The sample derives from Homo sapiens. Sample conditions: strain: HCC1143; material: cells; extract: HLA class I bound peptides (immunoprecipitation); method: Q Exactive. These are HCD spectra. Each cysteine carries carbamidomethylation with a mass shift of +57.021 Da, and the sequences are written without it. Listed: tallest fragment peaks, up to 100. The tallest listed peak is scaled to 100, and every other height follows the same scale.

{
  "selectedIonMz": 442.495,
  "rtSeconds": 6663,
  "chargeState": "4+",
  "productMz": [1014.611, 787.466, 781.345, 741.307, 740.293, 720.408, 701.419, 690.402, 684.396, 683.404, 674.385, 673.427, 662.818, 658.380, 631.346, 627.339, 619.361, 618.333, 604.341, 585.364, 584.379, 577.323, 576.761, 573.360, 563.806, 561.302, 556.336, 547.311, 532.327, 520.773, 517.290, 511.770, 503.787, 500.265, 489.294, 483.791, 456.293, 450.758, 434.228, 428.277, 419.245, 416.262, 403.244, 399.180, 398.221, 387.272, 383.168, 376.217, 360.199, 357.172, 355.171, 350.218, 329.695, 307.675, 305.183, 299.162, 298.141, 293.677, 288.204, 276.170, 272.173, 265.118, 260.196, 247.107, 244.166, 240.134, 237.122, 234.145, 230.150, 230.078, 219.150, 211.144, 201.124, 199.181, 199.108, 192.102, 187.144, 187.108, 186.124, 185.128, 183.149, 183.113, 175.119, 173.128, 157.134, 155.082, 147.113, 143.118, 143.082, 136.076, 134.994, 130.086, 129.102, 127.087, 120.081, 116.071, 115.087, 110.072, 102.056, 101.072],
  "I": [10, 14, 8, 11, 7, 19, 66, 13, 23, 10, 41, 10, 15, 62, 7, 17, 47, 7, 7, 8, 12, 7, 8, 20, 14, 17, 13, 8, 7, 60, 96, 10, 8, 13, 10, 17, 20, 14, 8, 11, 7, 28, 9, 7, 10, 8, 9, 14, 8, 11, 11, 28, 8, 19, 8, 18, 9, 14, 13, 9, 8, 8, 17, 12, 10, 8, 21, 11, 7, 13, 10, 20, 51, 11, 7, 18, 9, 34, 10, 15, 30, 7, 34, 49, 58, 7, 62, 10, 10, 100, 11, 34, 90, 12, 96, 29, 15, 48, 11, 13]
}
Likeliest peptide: FVRNPLGSTHPEATLK (confident, 99%)
Chemical formula: C79H127N23O23 | Calculated monoisotopic mass: 1765.9475 Da | Explained intensity: 35% | Measured neutral mass: 1765.951 Da
Labelled peaks:
mz,ion
102.06,immonium E
110.07,immonium H
120.08,immonium F
129.10,y1-H2O+
130.09,y1-NH3+
147.11,y1+
219.15,a2+
260.20,y2+
298.14,internal-PEA
299.16,b5-NH3++
307.68,b5++
329.70,y6++
383.17,internal-GSTH
398.22,y7++
403.24,b3+
489.29,a4+
500.27,b4-NH3+
511.77,y10-H2O++
517.29,b4+
520.77,y10++
577.32,y11++
658.38,y6+